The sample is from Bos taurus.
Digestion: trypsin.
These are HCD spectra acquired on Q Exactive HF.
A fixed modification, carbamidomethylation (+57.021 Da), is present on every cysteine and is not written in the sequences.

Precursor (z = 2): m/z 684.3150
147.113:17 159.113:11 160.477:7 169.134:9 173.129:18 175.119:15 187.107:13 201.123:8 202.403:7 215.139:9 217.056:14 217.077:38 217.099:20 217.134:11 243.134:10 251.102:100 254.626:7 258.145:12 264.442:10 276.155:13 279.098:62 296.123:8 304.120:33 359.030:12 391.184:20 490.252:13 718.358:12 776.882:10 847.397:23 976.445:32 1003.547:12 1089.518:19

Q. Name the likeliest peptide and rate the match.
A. DYIEEEVVDEK, firm, 99%

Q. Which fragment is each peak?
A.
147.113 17 y1
159.113 11 n/a
160.477 7 n/a
169.134 9 n/a
173.129 18 n/a
175.119 15 n/a
187.107 13 n/a
201.123 8 n/a
202.403 7 n/a
215.139 9 int. IE-28
217.056 14 n/a
217.077 38 n/a
217.099 20 n/a
217.134 11 n/a
243.134 10 int. IE
251.102 100 a2
254.626 7 n/a
258.145 12 y2-18
264.442 10 n/a
276.155 13 y2
279.098 62 b2
296.123 8 n/a
304.120 33 n/a
359.030 12 n/a
391.184 20 y3
490.252 13 y4
718.358 12 y6
776.882 10 n/a
847.397 23 y7
976.445 32 y8
1003.547 12 n/a
1089.518 19 y9

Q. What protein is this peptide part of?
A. Rab3 GTPase-activating protein catalytic subunit (RAB3GAP1, A0A3Q1MFP2), residues 707 to 717.

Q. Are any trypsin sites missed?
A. No.

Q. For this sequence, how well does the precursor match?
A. Expected m/z 684.3143; deviation +1.1 ppm.